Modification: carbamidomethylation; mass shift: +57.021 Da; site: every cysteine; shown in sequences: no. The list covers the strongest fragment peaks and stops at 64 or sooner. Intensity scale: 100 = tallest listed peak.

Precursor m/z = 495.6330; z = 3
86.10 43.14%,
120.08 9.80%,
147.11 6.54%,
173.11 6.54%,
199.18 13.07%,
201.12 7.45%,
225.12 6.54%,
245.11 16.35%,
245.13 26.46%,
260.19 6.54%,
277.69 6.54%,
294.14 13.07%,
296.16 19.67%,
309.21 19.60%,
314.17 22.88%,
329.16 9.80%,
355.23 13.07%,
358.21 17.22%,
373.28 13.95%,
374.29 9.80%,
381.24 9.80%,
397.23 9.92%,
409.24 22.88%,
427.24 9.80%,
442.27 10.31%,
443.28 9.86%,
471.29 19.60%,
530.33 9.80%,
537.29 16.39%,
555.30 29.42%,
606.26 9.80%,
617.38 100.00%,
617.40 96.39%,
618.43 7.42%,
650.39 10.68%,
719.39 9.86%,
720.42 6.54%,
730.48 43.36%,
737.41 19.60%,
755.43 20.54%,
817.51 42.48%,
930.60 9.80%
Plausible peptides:
- EALLQISIPFLLK	confident
PTMs: none; Calculated monoisotopic mass: 1483.9014 Da; Matched intensity: 60%; Backbone bonds with an ion: 7 of 12; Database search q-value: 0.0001; Protein: Protein Niban 2 (NIBAN2, Q96TA1); Location: 494-506; Measured neutral mass: 1483.877 Da
Identified fragments: 86.10: immonium L/I, 120.08: immonium F, 147.11: y1, 201.12: int. IS, 296.16: b3-18, 309.21: y5^2+, 314.17: b3, 373.28: y3, 409.24: b4-18, 442.27: int. LQIS, 471.29: int. IPFL, 537.29: b5-18, 555.30: b5, 617.40: y5, 650.39: b6-18, 730.48: y6, 737.41: b7-18, 755.43: b7, 817.51: y7, 930.60: y8

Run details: Origin (species): Homo sapiens. Recorded for this sample: strain: 201B7 induced pluripotent stem cell line (passage 32); material: cell lysate tryptic digest. The peptides result from digestion with trypsin. What were the spectra measured on? TripleTOF 5600.